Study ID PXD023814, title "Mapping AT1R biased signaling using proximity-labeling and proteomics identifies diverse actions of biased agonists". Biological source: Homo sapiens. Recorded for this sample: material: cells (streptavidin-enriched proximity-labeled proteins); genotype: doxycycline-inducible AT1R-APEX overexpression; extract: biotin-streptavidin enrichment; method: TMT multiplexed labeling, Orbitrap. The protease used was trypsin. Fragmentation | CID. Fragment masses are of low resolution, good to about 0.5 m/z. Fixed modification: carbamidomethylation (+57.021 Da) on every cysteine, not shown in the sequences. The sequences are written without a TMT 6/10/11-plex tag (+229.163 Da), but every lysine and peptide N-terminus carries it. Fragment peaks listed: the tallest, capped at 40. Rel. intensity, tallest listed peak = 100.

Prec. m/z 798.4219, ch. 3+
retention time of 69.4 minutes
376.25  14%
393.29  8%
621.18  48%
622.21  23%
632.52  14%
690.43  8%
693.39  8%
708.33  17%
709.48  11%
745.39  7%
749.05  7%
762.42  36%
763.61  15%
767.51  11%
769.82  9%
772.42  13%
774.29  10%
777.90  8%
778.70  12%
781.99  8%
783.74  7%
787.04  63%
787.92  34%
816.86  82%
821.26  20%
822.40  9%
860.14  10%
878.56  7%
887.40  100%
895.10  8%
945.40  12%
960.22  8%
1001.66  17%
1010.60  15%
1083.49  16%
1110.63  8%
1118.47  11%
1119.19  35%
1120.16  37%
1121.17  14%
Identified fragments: none made
Sequence: none found